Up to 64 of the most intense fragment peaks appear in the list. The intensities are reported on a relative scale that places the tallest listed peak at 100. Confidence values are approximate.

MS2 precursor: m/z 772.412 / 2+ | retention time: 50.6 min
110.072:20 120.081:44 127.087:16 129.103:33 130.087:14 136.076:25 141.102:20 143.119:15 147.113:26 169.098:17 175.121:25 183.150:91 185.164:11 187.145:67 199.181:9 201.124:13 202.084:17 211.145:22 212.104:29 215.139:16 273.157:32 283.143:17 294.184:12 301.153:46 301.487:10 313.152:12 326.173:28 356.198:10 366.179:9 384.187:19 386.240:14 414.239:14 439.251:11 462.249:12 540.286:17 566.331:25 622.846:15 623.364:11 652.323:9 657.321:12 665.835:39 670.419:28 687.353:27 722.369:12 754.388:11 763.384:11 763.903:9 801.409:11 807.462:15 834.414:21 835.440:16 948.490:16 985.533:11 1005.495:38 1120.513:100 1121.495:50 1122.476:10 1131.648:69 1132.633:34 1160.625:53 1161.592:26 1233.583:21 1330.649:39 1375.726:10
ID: APNTPDILE(+57.02)IEFK
Match confidence: 0.35
Runners-up: APNTPDILEIE(+57.02)FK (0.35)
The site of the modification is ambiguous.
Precursor neutral mass: 1542.809 Da
Peak annotations, assuming the first:
m/z 1160.625: y9
m/z 120.081: imm. F
m/z 129.103: y1-H2O
m/z 326.173: PDI internal
m/z 147.113: y1
m/z 1233.583: b11-NH3
m/z 141.102: a2
m/z 384.187: b4
m/z 169.098: b2
m/z 283.143: b3
m/z 835.440: y6
m/z 130.087: y1-NH3
m/z 294.184: y2
m/z 722.369: y5
m/z 313.152: PNT internal
m/z 763.384: parent-H2O++
m/z 1375.726: y11
m/z 366.179: b4-H2O
m/z 763.903: parent-NH3++

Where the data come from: Organism(s): Homo sapiens. Recorded for this sample: material: kidney biopsy, formalin-fixed paraffin-embedded; clinical group: focal segmental glomerulosclerosis (children). enzyme=trypsin. Mass spectrometer: Q Exactive HF. Fragmentation method: HCD.